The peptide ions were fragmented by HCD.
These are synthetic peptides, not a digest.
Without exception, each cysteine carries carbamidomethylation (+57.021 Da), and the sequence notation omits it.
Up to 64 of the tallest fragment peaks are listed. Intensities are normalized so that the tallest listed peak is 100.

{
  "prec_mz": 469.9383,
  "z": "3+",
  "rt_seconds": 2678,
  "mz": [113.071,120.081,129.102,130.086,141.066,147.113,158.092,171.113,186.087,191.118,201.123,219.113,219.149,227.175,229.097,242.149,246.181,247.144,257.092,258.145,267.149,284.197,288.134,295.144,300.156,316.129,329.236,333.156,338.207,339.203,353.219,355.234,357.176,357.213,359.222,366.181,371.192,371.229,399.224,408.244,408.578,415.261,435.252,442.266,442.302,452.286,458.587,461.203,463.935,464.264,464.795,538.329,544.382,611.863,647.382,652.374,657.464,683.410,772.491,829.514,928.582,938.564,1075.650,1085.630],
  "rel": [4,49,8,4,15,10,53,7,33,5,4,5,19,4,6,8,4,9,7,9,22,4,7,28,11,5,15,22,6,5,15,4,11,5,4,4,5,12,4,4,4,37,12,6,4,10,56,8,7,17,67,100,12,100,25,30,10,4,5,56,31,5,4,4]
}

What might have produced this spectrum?
NAFFVGDLGKIVK
Chance of being right: 99%
Competing matches: n/a

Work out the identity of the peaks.
120.081,F immonium
129.102,y1-H2O+
130.086,y1-NH3+
147.113,y1+
158.092,a2+
171.113,internal LG
186.087,b2+
191.118,internal AF-CO
219.113,internal AF
219.149,internal FV-CO
246.181,y2+
247.144,internal FV
267.149,internal FF-CO
295.144,internal FF
316.129,b3-NH3+
329.236,y6++
333.156,b3+
359.222,y10+++
366.181,internal AFF
408.244,y11+++
408.578,y11+++ M+1
415.261,y8++
463.935,p-H2O+++
464.264,p-NH3+++
464.795,y9++
538.329,y10++
544.382,y5+
611.863,y11++
647.382,y12++
657.464,y6+
772.491,y7+
829.514,y8+
928.582,y9+
1075.650,y10+